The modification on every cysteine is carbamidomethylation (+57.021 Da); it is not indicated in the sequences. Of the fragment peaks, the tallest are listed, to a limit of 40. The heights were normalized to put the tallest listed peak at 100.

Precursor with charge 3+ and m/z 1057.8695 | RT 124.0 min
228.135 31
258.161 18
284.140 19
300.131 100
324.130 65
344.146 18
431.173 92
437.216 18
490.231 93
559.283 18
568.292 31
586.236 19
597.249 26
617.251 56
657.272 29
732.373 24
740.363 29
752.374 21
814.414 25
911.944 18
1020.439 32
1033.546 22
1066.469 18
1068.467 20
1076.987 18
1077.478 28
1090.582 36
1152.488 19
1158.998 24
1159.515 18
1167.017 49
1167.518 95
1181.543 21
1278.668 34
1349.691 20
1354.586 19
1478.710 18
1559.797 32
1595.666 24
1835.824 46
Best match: GHGAQELDKLVSDLTEEASTGSADSIVQSVK
Confidence in the match: 60%
Observed mass: 3170.587 Da
Interpreted peaks: 732.37 is b14^2+, 911.94 is b17^2+, 1033.55 is y10, 1090.58 is y11, 1278.67 is y13, 1349.69 is y14, 1478.71 is y15

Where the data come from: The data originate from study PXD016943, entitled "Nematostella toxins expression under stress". The sample was sourced from Nematostella vectensis. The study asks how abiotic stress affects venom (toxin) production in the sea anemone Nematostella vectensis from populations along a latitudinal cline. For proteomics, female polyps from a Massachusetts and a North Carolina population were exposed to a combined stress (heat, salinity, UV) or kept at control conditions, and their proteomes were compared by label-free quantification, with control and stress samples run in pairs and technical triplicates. The sample: material: whole polyps (3 females pooled); strain: North Carolina population; treatment: control (20 °C, normal conditions). Digestion was done with trypsin. Instrument = Q Exactive; fragmentation = HCD.